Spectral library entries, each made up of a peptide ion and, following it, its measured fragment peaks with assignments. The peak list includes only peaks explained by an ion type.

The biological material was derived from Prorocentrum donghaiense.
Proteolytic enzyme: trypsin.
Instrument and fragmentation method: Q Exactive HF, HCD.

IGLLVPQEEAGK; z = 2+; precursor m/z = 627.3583
'101.071','8' "imm. Q";
'102.055','9' "imm. E";
'129.066','8' "internal AG";
'129.102','27' "y1-H2O";
'130.086','8' "y1-NH3";
'143.117','6' "a2";
'147.113','15' "y1";
'171.112','21' "b2";
'185.164','11' "internal LV-CO";
'199.180','12' "internal LL-CO";
'204.134','5' "y2";
'213.159','7' "internal LV";
'226.119','11' "internal PQ";
'227.175','11' "internal LL";
'258.108','10' "internal QE";
'275.170','6' "y3";
'284.196','74' "b3";
'355.161','8' "internal PQE";
'369.286','16' "a4";
'383.264','23' "internal GLLV";
'397.279','11' "b4";
'404.211','5' "y4";
'484.203','11' "internal PQEE";
'533.254','11' "y5";
'555.241','10' "internal PQEEA";
'740.349','6' "y7-H2O";
'758.366','100' "y7";
'857.434','21' "y8";
'970.517','9' "y9";
'1140.613','4' "y11"
Reliability: firm, 99%

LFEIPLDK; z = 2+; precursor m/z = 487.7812
'102.055','6' "imm. E";
'120.081','100' "imm. F";
'129.102','17' "y1-H2O";
'130.086','7' "y1-NH3";
'147.113','16' "y1";
'183.149','8' "internal IP-CO";
'211.143','7' "internal IP";
'215.139','13' "internal EI-CO";
'225.123','2' "internal EI-H2O";
'233.164','63' "a2";
'243.132','11' "internal EI";
'244.129','3' "y2-H2O";
'249.124','3' "internal FE-CO";
'261.159','16' "b2";
'262.139','21' "y2";
'277.118','10' "internal FE";
'326.170','21' "internal PLD";
'375.224','3' "y3";
'390.201','5' "b3";
'454.261','2' "y4-H2O";
'472.276','69' "y4";
'585.361','10' "y5";
'696.392','3' "y6-H2O";
'714.403','15' "y6";
'861.469','8' "y7"
Reliability: firm, 99%